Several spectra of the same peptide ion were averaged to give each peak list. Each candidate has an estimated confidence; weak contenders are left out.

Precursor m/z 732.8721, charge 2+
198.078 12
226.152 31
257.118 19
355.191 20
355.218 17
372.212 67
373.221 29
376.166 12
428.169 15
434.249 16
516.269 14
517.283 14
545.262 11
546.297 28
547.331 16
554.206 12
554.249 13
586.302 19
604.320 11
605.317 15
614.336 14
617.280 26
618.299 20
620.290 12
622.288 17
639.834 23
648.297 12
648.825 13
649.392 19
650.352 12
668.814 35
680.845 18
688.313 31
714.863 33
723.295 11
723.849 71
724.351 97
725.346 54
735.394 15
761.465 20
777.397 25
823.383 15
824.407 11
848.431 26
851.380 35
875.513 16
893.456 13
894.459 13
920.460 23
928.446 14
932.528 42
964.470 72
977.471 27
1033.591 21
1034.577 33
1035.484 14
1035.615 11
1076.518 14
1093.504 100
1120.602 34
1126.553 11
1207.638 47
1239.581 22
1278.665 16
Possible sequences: {"KPDFEAYIEPQK": 0.99}
Mods: none; Chemical formula: C68H101N15O21
Matched peaks: {"b2": 226.152, "y3-17": 355.191, "y3": 372.212, "y3 13C": 373.221, "y9-17^2": 554.249, "y5": 614.336, "b5": 617.280, "y10^2": 620.290, "y11^2": 668.814, "b6": 688.313, "internal-PDFEAY": 723.295, "parent-18^2": 723.849, "parent-17^2": 724.351, "y6": 777.397, "a7": 823.383, "y7": 848.431, "b7": 851.380, "b8": 964.470, "y8": 977.471, "b9": 1093.504, "y10": 1239.581}

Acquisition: The sample was taken from Zea mays. The method of fragmentation was CID.